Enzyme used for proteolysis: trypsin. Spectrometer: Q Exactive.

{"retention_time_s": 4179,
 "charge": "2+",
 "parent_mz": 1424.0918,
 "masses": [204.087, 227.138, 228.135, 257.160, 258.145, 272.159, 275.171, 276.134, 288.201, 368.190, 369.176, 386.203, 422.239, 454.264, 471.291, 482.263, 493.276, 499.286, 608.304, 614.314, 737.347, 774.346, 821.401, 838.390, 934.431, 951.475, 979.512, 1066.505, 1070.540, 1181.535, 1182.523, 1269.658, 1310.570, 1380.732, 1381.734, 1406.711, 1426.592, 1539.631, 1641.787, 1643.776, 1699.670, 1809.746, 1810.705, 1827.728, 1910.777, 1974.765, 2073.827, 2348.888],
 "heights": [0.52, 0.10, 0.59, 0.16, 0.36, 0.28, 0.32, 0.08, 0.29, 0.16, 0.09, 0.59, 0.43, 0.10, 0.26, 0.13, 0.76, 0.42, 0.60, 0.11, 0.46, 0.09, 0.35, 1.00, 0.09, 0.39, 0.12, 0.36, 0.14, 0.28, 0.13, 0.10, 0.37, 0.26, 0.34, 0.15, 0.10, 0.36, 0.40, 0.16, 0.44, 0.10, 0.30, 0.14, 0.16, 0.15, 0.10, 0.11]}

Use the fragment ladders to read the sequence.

With m/z 1424.0918 and charge 2+, the precursor has a neutral mass of 2846.169 Da.

y series, C-terminal end first, starting from the mass of water plus a proton (19.018):
y2 275.171: +256.153 = perhaps K + Q (order unknown)
y3 422.239: +147.068 = F
y4 493.276: +71.037 = A
y5 608.304: +115.028 = D
y6 737.347: +129.043 = E
y7 838.390: +101.043 = T
y8 951.475: +113.085 = L/I
y9 1066.505: +115.030 = D
y10 1181.535: +115.030 = D
y11 1310.570: +129.035 = E
y13 1539.631: +229.061 = perhaps D + N (order unknown)
y14 1699.670: +160.039 = C(+57.02)
y15 1827.728: +128.058 = Q
y16 1974.765: +147.037 = M(+15.99)
y17 2073.827: +99.062 = V
y19 2348.888: +275.061 = perhaps C(+57.02) + D (order unknown)
Difference between MH+ and the last y ion: 498.29 = an unassigned stretch

b ladder (N-terminus first), start = proton (1.007):
b(n) 272.159: +271.152 = an unassigned stretch
b(n) 386.203: +114.044 = N
b(n) 499.286: +113.083 = L/I
b(n) 614.314: +115.028 = D
b(n) 774.346: +160.032 = C(+57.02)

Putting the steps together: <gap 271.152>NLDC(cam)VM(ox)QC(cam)<gap 229.061>EDDLTEDAF<gap 256.153>. This is not a full sequence. Each L may be isoleucine.

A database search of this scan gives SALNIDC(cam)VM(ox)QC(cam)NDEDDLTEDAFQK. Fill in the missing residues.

SAL accounts for the 271.152 gap (calc. 271.153).
ND accounts for the 229.061 gap (calc. 229.070).
QK accounts for the 256.153 gap (calc. 256.154).
Its calculated mass is 2846.168 Da, and the precursor gives 2846.169.

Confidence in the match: 0.99
Annotation:
* 228.135 = internal-LN
* 257.160 = y2-H2O
* 258.145 = y2-NH3
* 272.159 = b3
* 275.171 = y2
* 276.134 = internal-FQ
* 368.190 = b4-H2O
* 369.176 = b4-NH3
* 386.203 = b4
* 422.239 = y3
* 471.291 = a5
* 482.263 = b5-NH3
* 493.276 = y4
* 499.286 = b5
* 608.304 = y5
* 614.314 = b6
* 737.347 = y6
* 774.346 = b7
* 838.390 = y7
* 951.475 = y8
* 1066.505 = y9
* 1181.535 = y10
* 1310.570 = y11
* 1539.631 = y13
* 1699.670 = y14
* 1810.705 = y15-NH3
* 1827.728 = y15
* 1910.777 = y16-CH4SO
* 1974.765 = y16
* 2073.827 = y17
* 2348.888 = y19